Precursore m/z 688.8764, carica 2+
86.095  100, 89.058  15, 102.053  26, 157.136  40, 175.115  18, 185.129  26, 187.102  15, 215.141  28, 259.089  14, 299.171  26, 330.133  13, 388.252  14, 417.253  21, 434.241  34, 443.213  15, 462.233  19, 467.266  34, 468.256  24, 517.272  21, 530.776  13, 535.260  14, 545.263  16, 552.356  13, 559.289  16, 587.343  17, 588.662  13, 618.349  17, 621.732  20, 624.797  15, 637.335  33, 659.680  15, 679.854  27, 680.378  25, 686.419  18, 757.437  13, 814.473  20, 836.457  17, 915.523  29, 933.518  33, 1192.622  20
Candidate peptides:
- LAGGYTGAVAVLER (0.99)
Modified residues: none
Calculated monoisotopic mass: 1375.7460 Da
Error: -5.6 ppm
Matched intensity: 48%
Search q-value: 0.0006
Protein: Amidohydrolase (abgB, I3R4L9)
Residues: 87-100
Organism: Haloferax mediterranei
Fragment matches: 86.10 is imm. L/I, 157.14 is a2, 434.24 is a5, 915.52 is y9, 185.13 is b2, 102.05 is imm. E, 299.17 is b4, 680.38 is prec-NH3 2+, 417.25 is y3, 814.47 is y8, 1192.62 is y12, 462.23 is b5, 686.42 is y6, 587.34 is y5, 545.26 is b6-H2O

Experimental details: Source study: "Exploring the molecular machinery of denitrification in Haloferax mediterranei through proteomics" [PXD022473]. Sample origin: Haloferax mediterranei ATCC 33500. Membrane pellet solubilised with Triton X-100, enriched by DEAE-Sepharose then Q-Sepharose; TCA precipitation, reduction, alkylation, trypsin in-solution digestion, C18 desalting; Agilent 1290 LC with AdvanceBio peptide mapping column, 6550 QTOF, positive ESI, Auto MS/MS top 20. The sample: strain: R-4 (ATCC 33500); material: membrane fraction (detergent micelles); genotype: wild type; treatment: anaerobic with 50 mM nitrate (denitrifying); time: 6 days anaerobic incubation; medium: 20% salt water with 0.5% yeast extract; extract: Triton X-100 solubilised membrane proteins; method: reversed-phase peptide LC, positive ESI QTOF, Auto MS/MS. Proteolytic enzyme: trypsin. These are CID spectra.